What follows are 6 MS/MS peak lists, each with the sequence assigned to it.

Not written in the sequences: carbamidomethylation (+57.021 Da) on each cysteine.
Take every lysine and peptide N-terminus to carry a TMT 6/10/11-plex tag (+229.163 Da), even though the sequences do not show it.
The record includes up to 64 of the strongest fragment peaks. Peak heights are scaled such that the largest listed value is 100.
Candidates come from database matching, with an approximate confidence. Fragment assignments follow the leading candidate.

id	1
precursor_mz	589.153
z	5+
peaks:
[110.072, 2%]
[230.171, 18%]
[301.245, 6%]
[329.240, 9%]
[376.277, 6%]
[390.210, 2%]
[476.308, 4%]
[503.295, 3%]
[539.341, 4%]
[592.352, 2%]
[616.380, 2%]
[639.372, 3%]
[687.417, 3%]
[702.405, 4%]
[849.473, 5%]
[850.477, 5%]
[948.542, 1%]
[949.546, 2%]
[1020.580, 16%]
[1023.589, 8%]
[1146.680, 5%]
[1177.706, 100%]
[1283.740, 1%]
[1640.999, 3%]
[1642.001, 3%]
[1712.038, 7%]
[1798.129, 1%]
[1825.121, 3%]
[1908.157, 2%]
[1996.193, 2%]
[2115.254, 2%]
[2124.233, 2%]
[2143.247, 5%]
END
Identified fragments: 110.072 = imm. H | 230.171 = cleaved tag | 390.210 = y3 | 503.295 = y4 | 616.380 = y5 | 687.417 = y6 | 1146.680 = b6 | 1283.740 = b7 | 1640.999 = b8 | 1642.001 = b8 iso1 | 1712.038 = b9 | 1825.121 = b10 | 1908.157 = b11-H2O | 2124.233 = b13-H2O
Best hit: KSLETEHKALTSEIALLQSR
Probability: 90%
Other contenders: none found
Calculated mass: 2940.7217 Da
Order not shown by the fragments: K1-E6, T11-I14, Q18-R20

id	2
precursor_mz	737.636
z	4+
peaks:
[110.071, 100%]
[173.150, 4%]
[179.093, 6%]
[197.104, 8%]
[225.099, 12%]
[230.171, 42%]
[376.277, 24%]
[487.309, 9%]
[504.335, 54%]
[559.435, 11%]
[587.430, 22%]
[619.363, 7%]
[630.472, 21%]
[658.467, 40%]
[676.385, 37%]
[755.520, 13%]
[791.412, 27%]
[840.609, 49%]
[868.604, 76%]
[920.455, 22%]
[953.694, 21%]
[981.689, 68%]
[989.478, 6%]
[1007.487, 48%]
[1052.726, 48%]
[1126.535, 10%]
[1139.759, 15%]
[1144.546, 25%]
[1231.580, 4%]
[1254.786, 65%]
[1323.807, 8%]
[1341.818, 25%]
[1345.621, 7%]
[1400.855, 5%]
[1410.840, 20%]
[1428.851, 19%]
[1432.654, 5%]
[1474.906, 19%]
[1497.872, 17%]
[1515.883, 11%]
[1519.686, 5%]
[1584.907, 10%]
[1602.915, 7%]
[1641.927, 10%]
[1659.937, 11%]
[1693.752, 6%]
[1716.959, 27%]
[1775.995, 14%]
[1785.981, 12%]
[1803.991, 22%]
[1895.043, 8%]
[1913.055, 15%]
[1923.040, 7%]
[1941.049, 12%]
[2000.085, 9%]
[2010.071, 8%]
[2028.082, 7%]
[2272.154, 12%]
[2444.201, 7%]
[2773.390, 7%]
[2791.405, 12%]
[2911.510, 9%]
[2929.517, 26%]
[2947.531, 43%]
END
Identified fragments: 110.071 = imm. H | 197.104 = internal SH-CO | 225.099 = internal SH | 230.171 = cleaved tag | 376.277 = y1 | 487.309 = y2-NH3 | 504.335 = y2 | 559.435 = a1 | 587.430 = b1 | 619.363 = y3 | 630.472 = a2 | 658.467 = b2 | 676.385 = y4 | 755.520 = b3 | 791.412 = y5 | 840.609 = a4 | 868.604 = b4 | 920.455 = y6 | 953.694 = a5 | 981.689 = b5 | 989.478 = y7-H2O | 1007.487 = y7 | 1052.726 = b6 | 1126.535 = y8-H2O | 1139.759 = b7 | 1144.546 = y8 | 1231.580 = y9 | 1254.786 = b8 | 1323.807 = b9-H2O | 1341.818 = b9 | 1345.621 = y11 | 1400.855 = a10 | 1410.840 = b10-H2O | 1428.851 = b10 | 1432.654 = y12 | 1497.872 = b11-H2O | 1515.883 = b11 | 1519.686 = y13 | 1584.907 = b12-H2O | 1602.915 = b12 | 1641.927 = b13-H2O | 1659.937 = b13 | 1693.752 = y15 | 1716.959 = b14 | 1775.995 = a15 | 1785.981 = b15-H2O | 1803.991 = b15 | 1913.055 = a16 | 1923.040 = b16-H2O | 1941.049 = b16 | 2000.085 = a17 | 2010.071 = b17-H2O | 2028.082 = b17 | 2272.154 = b19 | 2444.201 = b21 | 2947.531 = prec
Best hit: KAPLLASDSSSSGGSHSEDGDQK
Probability: 99%
Other contenders: none found
Calculated mass: 2946.5139 Da
Order not shown by the fragments: none

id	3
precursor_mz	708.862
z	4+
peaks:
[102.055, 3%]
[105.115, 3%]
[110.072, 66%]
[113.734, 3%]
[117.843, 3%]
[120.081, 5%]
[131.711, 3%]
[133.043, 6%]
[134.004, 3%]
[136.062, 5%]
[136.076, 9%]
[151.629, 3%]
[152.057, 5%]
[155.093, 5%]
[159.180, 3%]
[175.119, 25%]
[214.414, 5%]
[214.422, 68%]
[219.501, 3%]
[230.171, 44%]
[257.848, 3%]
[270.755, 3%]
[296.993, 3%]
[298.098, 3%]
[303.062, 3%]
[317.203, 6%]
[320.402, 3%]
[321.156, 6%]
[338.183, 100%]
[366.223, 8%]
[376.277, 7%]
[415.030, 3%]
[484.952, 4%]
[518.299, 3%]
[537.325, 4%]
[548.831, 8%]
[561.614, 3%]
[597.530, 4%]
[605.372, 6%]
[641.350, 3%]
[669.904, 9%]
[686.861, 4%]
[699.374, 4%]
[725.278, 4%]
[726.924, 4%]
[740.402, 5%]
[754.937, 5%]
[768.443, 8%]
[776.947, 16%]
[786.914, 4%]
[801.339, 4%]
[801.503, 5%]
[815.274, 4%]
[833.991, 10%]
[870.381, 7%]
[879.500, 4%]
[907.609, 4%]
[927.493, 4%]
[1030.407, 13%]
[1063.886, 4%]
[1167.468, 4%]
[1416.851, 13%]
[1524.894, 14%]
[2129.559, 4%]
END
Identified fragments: 110.072 = imm. H | 133.043 = imm. C(cam) | 136.076 = imm. Y | 175.119 = y1 | 230.171 = cleaved tag | 298.098 = internal HC | 317.203 = b1 | 321.156 = y2-NH3 | 338.183 = y2 | 366.223 = b6+++ | 518.299 = b10+++ | 548.831 = b6++ | 605.372 = b7++ | 776.947 = b10++ | 870.381 = y7 | 1030.407 = y8 | 1167.468 = y9
Best hit: SHAVDKIQNTLHCCGVTDYR
Probability: 90%
Other contenders: none found
Calculated mass: 2831.4213 Da
Order not shown by the fragments: H2-K6, Q8-T10, C14-D18

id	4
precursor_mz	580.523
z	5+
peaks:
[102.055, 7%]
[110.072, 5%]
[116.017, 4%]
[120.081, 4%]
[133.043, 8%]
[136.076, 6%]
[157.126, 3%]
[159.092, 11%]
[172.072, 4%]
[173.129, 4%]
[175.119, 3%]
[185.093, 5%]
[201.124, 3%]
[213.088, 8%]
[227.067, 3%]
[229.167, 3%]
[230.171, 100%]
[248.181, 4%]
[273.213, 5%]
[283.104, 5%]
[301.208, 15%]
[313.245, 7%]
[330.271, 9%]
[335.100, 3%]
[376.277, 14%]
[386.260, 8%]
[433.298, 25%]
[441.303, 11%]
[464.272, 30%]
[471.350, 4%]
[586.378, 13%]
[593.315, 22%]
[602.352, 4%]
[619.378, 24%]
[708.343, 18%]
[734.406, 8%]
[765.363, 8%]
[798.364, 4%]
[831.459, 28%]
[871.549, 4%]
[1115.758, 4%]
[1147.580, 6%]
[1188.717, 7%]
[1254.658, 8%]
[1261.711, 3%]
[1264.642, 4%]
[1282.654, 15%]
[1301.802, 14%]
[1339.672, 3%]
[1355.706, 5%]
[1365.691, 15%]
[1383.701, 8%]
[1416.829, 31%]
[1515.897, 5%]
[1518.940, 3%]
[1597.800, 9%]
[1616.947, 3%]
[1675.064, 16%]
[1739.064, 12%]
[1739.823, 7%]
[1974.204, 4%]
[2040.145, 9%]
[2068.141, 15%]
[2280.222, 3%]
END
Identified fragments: 102.055 = imm. E | 133.043 = imm. C(cam) | 136.076 = imm. Y | 159.092 = imm. W | 173.129 = internal TV-CO | 185.093 = internal PD-CO | 201.124 = internal TV | 213.088 = internal PD | 230.171 = cleaved tag | 273.213 = a1 | 301.208 = b1 | 376.277 = y1 | 433.298 = y2 | 464.272 = b2 | 471.350 = internal LK | 586.378 = internal DLK | 593.315 = b3 | 602.352 = y3-NH3 | 619.378 = y3 | 708.343 = b4 | 734.406 = y4 | 765.363 = b5 | 831.459 = y5 | 1188.717 = y6 | 1254.658 = a7 | 1264.642 = b7-H2O | 1282.654 = b7 | 1301.802 = y7 | 1355.706 = a8 | 1365.691 = b8-H2O | 1383.701 = b8 | 1416.829 = y8 | 1515.897 = y9 | 1597.800 = b10 | 1616.947 = y10 | 1974.204 = y11 | 2040.145 = a12 | 2068.141 = b12 | 2280.222 = b14
Best hit: AYEDGCKTVDLKPDWGK
Probability: 99%
Other contenders: none found
Calculated mass: 2897.5769 Da
Order not shown by the fragments: none

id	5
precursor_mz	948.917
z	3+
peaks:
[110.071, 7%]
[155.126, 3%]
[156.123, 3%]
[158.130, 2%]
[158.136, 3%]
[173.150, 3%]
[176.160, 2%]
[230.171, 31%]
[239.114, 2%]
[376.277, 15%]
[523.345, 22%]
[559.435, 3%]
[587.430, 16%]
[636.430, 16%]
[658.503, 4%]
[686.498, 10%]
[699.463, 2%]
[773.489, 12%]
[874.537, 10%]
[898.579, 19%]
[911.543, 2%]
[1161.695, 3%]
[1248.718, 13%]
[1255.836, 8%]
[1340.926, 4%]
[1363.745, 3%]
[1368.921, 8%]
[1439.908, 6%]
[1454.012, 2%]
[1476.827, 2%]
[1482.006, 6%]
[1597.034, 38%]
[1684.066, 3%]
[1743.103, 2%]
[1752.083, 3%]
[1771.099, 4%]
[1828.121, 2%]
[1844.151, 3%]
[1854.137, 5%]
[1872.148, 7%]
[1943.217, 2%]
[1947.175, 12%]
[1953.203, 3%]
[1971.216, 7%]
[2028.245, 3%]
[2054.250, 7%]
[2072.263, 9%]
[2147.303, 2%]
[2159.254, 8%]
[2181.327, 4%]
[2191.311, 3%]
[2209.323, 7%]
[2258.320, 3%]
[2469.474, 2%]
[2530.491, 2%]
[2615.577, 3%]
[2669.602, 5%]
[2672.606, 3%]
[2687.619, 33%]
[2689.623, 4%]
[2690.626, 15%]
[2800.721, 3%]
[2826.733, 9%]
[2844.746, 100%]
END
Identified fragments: 110.071 = imm. H | 230.171 = cleaved tag | 239.114 = internal TH | 376.277 = y1 | 523.345 = y2 | 559.435 = a1 | 587.430 = b1 | 636.430 = y3 | 658.503 = a2 | 686.498 = b2 | 699.463 = internal DKLL | 773.489 = y4 | 874.537 = y5 | 898.579 = b4 | 911.543 = internal PDKLLD | 1161.695 = y8 | 1248.718 = y9 | 1255.836 = b5 | 1340.926 = a6 | 1363.745 = y10 | 1368.921 = b6 | 1454.012 = a7 | 1476.827 = y11 | 1482.006 = b7 | 1597.034 = b8 | 1684.066 = b9 | 1743.103 = a10 | 1771.099 = b10 | 1844.151 = a11 | 1854.137 = b11-H2O | 1872.148 = b11 | 1943.217 = a12 | 1947.175 = y13 | 1953.203 = b12-H2O | 1971.216 = b12 | 2054.250 = b13-H2O | 2072.263 = b13 | 2159.254 = y15 | 2181.327 = a14 | 2191.311 = b14-H2O | 2209.323 = b14 | 2258.320 = y16 | 2469.474 = b16 | 2844.746 = prec
Best hit: KVPDKLLDSSTVTHLFK
Probability: 99%
Other contenders: none found
Calculated mass: 2843.7296 Da
Order not shown by the fragments: P3-D4

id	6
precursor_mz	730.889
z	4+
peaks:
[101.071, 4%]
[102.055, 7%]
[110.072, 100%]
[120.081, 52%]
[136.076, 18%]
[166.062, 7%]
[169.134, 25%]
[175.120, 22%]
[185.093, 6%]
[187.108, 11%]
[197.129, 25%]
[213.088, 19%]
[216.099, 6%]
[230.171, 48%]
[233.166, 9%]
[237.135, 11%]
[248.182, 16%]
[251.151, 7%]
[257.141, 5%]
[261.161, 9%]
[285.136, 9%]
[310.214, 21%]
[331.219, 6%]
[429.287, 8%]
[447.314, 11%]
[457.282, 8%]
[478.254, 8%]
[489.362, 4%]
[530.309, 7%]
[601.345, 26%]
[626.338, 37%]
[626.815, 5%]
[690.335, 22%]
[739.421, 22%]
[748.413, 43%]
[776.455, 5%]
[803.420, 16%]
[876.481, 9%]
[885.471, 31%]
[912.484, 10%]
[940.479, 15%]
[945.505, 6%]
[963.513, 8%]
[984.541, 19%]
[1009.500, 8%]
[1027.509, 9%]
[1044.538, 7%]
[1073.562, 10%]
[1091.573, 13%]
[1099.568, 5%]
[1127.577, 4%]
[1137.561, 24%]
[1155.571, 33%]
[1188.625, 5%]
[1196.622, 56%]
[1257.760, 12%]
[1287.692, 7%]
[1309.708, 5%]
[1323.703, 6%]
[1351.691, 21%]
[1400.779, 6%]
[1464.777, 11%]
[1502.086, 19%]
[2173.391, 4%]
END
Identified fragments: 101.071 = imm. Q | 110.072 = imm. H | 120.081 = imm. F | 169.134 = internal PV-CO | 175.120 = y1 | 185.093 = internal PD-CO | 197.129 = internal PV | 213.088 = internal PD | 216.099 = internal SQ | 230.171 = cleaved tag | 233.166 = internal LF-CO | 237.135 = internal VH | 251.151 = internal LH | 257.141 = y4-NH3++ | 261.161 = internal LF | 285.136 = internal HF | 310.214 = internal PVL | 331.219 = b1 | 457.282 = internal PVLF | 478.254 = b2 | 530.309 = y4 | 601.345 = y5 | 626.338 = b4-CH4SO | 626.815 = b9++ | 690.335 = b4 | 739.421 = b5-CH4SO | 748.413 = y6 | 803.420 = b5 | 876.481 = b6-CH4SO | 885.471 = y7 | 912.484 = a6 | 940.479 = b6 | 963.513 = b7-CH4SO | 984.541 = y8 | 1009.500 = b7-H2O | 1027.509 = b7 | 1091.573 = b8-CH4SO | 1099.568 = y9 | 1127.577 = a8 | 1137.561 = b8-H2O | 1155.571 = b8 | 1188.625 = b9-CH4SO | 1196.622 = y10 | 1287.692 = b10-CH4SO | 1309.708 = y11 | 1323.703 = a10 | 1351.691 = b10 | 1400.779 = b11-CH4SO | 1464.777 = b11
Best hit: TM[+15.9949]PDLHSQPVLFIPDVHFANLQR
Probability: 99%
Other contenders: none found
Calculated mass: 2919.5268 Da
Order not shown by the fragments: P3-D4, N20-Q22

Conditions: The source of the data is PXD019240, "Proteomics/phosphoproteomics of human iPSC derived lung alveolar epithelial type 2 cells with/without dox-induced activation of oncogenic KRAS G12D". Organism(s): Homo sapiens. Proteolytic enzyme: trypsin. For these measurements the instrument was Q Exactive HF-X. Where isotope peaks gave a fragment's charge, it was converted to its singly charged m/z.